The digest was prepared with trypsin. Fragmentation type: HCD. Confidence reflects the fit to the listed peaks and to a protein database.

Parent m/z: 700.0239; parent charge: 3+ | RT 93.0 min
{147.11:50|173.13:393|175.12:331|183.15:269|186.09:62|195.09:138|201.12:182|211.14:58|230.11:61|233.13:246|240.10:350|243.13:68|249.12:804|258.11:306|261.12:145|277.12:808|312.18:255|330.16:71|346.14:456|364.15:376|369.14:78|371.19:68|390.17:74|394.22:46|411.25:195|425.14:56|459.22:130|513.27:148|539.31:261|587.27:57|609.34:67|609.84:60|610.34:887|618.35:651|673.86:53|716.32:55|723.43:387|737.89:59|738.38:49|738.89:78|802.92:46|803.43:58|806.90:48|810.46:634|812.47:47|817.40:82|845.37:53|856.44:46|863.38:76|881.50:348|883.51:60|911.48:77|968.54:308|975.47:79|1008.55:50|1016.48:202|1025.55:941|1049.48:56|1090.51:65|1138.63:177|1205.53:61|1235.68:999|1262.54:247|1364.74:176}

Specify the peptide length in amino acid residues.
Its length is 19 residues.

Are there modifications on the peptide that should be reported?
No reportable modification.

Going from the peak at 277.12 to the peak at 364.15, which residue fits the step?
The peaks are 87.03 apart, matching serine (S) with residue mass 87.03.

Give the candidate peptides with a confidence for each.
FESIEQEPLGSASIAQVHR
Confidence: confident, 99%

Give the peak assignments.
int(SI-CO) = 173.13, y(1) = 175.12, int(PL-CO) = 183.15, int(SI) = 201.12, int(PL) = 211.14, int(EQ-CO) = 230.11, int(EQ-H2O) = 240.10, int(IE) = 243.13, a(2) = 249.12, int(EQ) = 258.11, b(2) = 277.12, y(2) = 312.18, int(ESI) = 330.16, b(3)-H2O = 346.14, b(3) = 364.15, int(IEQ) = 371.19, y(3)-NH3 = 394.22, y(3) = 411.25, b(4)-H2O = 459.22, y(10)^2 = 513.27, y(4) = 539.31, y(12)-H2O^2 = 609.34, y(12)-NH3^2 = 609.84, y(5) = 610.34, y(12)^2 = 618.35, y(13)-H2O^2 = 673.86, b(6)-H2O = 716.32, y(6) = 723.43, y(14)-H2O^2 = 737.89, y(14)-NH3^2 = 738.38, y(7) = 810.46, b(7)-H2O = 845.37, b(7) = 863.38, y(8) = 881.50, y(17)^2 = 911.48, y(9) = 968.54, y(10) = 1025.55, y(11) = 1138.63, y(12) = 1235.68, y(13) = 1364.74

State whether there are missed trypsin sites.
There are none.